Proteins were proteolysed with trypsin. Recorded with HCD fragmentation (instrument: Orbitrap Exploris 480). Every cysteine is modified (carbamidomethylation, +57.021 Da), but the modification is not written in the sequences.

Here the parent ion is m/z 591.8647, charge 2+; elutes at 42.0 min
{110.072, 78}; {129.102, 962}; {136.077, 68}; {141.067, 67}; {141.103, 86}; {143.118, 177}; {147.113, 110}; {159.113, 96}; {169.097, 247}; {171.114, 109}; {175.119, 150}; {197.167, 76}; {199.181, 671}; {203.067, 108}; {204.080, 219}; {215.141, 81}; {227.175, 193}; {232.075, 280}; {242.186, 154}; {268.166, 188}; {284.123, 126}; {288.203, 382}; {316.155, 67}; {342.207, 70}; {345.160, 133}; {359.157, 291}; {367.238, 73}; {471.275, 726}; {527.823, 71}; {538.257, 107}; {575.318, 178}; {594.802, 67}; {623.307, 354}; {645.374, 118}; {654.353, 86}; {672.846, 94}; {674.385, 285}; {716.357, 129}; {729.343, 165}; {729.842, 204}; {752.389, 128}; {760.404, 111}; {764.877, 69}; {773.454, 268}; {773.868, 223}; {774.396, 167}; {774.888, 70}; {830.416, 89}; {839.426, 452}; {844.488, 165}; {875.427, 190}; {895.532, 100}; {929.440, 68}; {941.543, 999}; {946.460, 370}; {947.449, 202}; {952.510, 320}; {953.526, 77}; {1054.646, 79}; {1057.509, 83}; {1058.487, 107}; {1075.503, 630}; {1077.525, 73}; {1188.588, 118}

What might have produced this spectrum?
1. KLPAVVTADLR: confident

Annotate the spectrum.
y1: 175.119
b2: 242.186
internal-PAV: 268.166
y2: 288.203
internal-PAVV: 367.238
y9(2+): 471.275
y10(2+): 527.823
y5: 575.318
y6: 674.385
y7: 773.454
y8: 844.488
b9: 895.532
y9: 941.543

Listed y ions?
y1, y2, y5, y6, y7, y8, y9 and y10.

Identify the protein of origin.
Electron transfer flavoprotein subunit beta (Etfb, Q9DCW4), residues 176 to 186; the same sequence is also encoded elsewhere (other genes: 1).

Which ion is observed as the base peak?
The signal at m/z 941.543 is annotated y9: the last 9 residues (PAVVTADLR), charge 1+.